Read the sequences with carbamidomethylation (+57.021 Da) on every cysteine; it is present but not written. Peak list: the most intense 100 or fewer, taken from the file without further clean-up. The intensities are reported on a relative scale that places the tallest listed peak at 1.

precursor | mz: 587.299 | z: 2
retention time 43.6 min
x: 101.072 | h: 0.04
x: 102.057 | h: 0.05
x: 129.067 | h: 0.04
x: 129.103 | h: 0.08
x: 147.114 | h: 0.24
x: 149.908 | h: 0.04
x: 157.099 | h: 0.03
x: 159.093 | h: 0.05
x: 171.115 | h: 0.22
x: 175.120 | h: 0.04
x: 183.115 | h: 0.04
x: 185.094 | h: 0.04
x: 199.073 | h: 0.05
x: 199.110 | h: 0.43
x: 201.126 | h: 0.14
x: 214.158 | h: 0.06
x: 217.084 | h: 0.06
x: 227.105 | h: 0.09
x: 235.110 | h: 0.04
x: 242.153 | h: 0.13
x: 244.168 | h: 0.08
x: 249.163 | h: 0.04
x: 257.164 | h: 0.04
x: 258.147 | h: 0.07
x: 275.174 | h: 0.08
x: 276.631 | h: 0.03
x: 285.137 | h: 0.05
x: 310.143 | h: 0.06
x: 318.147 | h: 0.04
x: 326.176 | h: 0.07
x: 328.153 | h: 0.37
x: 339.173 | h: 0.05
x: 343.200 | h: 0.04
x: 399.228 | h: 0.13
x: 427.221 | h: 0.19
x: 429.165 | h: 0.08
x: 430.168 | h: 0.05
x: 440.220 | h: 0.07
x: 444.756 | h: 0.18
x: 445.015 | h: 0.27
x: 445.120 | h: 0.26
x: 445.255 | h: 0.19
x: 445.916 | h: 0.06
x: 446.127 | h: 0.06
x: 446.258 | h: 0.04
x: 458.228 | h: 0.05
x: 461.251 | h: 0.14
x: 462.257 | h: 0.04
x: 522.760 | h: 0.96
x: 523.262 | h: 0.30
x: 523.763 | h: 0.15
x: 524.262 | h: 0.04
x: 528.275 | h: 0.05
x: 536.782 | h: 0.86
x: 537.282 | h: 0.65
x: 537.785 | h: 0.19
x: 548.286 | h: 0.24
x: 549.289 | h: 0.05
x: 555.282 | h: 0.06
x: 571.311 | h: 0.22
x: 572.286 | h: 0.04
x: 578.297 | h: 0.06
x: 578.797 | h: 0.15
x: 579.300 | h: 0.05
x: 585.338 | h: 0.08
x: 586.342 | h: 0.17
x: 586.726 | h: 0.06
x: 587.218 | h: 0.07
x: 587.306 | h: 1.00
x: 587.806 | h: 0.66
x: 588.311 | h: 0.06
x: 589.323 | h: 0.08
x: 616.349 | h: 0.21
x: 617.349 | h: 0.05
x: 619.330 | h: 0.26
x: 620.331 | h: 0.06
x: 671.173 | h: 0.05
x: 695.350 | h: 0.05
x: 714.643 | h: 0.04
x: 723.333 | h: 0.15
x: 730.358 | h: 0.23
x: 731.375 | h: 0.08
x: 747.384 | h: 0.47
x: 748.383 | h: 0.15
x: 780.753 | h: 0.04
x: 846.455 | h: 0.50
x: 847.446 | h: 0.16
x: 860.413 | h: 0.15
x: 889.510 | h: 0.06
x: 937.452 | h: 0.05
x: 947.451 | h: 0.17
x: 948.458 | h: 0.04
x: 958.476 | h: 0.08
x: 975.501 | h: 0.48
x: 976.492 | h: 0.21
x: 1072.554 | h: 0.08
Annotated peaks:
ion	m/z
y_1+ +K	147.114
y_2+ +Q	275.174
y_3+ +W	461.251
y_4+ +S	548.286
y_5+ +A	619.330
y_6+ +Q	747.384
y_7+ +V	846.455
y_8+ +E	975.501
y_9+ +P	1072.554
y_9++	536.782
b_2+ +TP	199.110
b_3+ +E	328.153
b_4+ +V	427.221
b_5+ +Q	555.282
y_1-H2O+	129.103
y_2-H2O+	257.164
y_2-NH3+	258.147
y_6-NH3+	730.358
y_8-NH3+	958.476
y_9-NH3++	528.275
b_3-H2O+	310.143
b_7-H2O+	695.350
a_2+	171.115
a_4+	399.228
precursor-H2O++	578.297
precursor-NH3++	578.797
precursor++	587.306
internal PE	227.105
internal PEV	326.176
imm(Q)	101.072
imm(E)	102.057
imm(W)	159.093
y_3+ isotope	462.257
y_9++ isotope	537.282
y_9++ 2nd isotope	537.785
y_4+ isotope	549.289
precursor-NH3++ isotope	579.300
precursor++ isotope	587.806
precursor++ 2nd isotope	588.311
y_5+ isotope	620.331
y_6+ isotope	748.383
Top candidate: TPEVQASWQK, probability 99%
Modified residues: none | Elemental formula: C52H80N14O17 | Calculated monoisotopic mass: 1172.5826 Da | Intensity explained: 60% | Observed mass: 1172.583 Da | Specificity: one end was not made by the enzyme | Order taken from the database: none

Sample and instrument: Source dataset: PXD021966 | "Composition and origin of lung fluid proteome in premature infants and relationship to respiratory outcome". The sample was sourced from Homo sapiens. The sample: material: tracheal aspirate; clinical group: intubated premature infant with lung injury. Cleavage enzyme: trypsin. The peptide ions were fragmented by HCD; the mass spectrometer was Q Exactive.